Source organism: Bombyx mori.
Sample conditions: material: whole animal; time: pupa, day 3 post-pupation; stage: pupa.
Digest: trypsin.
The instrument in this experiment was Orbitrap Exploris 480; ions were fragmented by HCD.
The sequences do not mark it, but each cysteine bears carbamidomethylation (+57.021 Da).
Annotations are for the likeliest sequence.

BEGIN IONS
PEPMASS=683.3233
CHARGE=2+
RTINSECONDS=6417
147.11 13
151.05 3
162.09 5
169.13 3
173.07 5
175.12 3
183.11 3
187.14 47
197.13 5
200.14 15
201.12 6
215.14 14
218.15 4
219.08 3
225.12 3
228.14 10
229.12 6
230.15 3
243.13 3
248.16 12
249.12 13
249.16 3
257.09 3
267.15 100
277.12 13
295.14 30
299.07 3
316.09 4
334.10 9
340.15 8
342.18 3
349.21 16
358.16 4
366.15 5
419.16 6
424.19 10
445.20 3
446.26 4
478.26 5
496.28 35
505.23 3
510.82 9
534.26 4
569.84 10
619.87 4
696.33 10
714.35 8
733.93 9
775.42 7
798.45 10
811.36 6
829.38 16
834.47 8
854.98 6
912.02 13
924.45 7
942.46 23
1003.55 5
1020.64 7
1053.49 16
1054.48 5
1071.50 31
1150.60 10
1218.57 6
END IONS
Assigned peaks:
  147.11 y1 +K
  248.16 y2 +T
  349.21 y3 +T
  496.28 y4 +F
  714.35 y5 +W[Dioxidation]
  829.38 y6 +D
  942.46 y7 +L
  1071.50 y8 +E
  1218.57 y9 +F
  295.14 b2 +FF
  424.19 b3 +E
  230.15 y2-H2O
  478.26 y4-H2O
  696.33 y5-H2O
  811.36 y6-H2O
  924.45 y7-H2O
  1053.49 y8-H2O
  1054.48 y8-NH3
  267.15 a2
  201.12 int. LD-CO
  215.14 int. EL-CO
  225.12 int. EL-H2O
  229.12 int. LD
  243.13 int. EL
  249.12 int. FT
  277.12 int. FE
  334.10 int. DW[Dioxidation]
  340.15 int. ELD-H2O
  358.16 int. ELD
  366.15 int. W[Dioxidation]F
  505.23 int. FELD
Plausible peptides:
#1 FFELDW[Dioxidation]FTTK	0.90
Formula: C67H88N12O19
Theoretical neutral mass: 1364.6289 Da
Matched intensity: 65%
Stretches of unproven order: none